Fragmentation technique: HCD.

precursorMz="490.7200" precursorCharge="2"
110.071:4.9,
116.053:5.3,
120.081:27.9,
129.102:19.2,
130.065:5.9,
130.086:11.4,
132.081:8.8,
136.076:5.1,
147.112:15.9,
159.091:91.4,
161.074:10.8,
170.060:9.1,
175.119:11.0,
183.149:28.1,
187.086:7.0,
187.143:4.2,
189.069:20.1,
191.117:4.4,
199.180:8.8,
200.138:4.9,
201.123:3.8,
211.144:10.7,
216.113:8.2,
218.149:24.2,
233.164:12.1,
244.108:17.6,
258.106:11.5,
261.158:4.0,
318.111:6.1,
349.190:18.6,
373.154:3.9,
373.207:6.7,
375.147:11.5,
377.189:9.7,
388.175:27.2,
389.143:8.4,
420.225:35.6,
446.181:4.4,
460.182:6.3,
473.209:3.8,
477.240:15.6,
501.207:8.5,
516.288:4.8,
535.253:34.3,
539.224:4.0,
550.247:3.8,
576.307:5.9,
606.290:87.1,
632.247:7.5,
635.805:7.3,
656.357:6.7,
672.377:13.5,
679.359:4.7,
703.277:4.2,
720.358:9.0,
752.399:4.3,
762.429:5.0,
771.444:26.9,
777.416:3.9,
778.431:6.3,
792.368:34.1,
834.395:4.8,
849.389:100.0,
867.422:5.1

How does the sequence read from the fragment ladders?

With a charge of 2+, the precursor at m/z 490.7200 amounts to 979.425 Da as a neutral molecule.

The y ladder begins at 19.018 (water plus a proton) and is read from the C-terminus:
y1 147.112: +128.094 = K
y2 218.149: +71.037 = A
y3 349.190: +131.041 = M
y4 420.225: +71.035 = A
y5 535.253: +115.028 = D
y6 606.290: +71.037 = A
y7 792.368: +186.078 = W
y8 849.389: +57.021 = G
Gap between the last y ion and the whole peptide (MH+): 131.04 = M

Stepping through the b ions from the N-terminus, beginning from a proton (1.007):
b2 189.069: +188.062 = possibly G + M, or S + T (order not shown)
b3 375.147: +186.078 = W
b4 446.181: +71.034 = A
b ion 632.247: +186.066 = possibly W, or A + D, or E + G (order not shown)
Between the last b ion and the whole peptide (MH+ - H2O): 330.18 = residues not identified by this step

MGWADAMAK matches; calculated mass 979.426 Da.

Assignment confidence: 99%
Ion assignments: y1 at 147.112 | y2 at 218.149 | y3 at 349.190 | y4 at 420.225 | y5 at 535.253 | y6 at 606.290 | y7 at 792.368 | y8 at 849.389 | b2 at 189.069 | b3 at 375.147 | b4 at 446.181 | b6 at 632.247 | y1-H2O at 129.102 | y1-NH3 at 130.086 | y2-H2O at 200.138 | y2-NH3 at 201.123 | y7-NH3^2+ at 388.175 | a2 at 161.074 | int(GW-CO) at 216.113 | int(GW) at 244.108 | int(ADA) at 258.106 | int(DAM) at 318.111 | imm. W at 159.091